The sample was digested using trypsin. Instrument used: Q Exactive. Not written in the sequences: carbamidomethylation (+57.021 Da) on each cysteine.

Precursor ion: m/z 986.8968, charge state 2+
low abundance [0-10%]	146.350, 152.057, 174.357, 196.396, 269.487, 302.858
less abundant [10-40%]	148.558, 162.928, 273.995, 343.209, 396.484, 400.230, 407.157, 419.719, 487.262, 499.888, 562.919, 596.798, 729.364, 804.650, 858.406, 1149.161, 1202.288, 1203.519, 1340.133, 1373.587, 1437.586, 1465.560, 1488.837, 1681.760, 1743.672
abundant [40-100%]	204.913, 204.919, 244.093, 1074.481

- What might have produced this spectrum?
  DQYESM[+15.9949]ETDEGGQSGPAR
Posterior probability: 0.99

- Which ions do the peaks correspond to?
  b2+: 244.093
y3+: 343.209
y4+: 400.230
b3+: 407.157
y5+: 487.262
y8+: 729.364
y9+: 858.406
y11+: 1074.481
y12+: 1203.519
y14-CH4SO+: 1373.587
y14+: 1437.586

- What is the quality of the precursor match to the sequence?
  The error is +1.9 ppm, given a calculated m/z of 986.8949.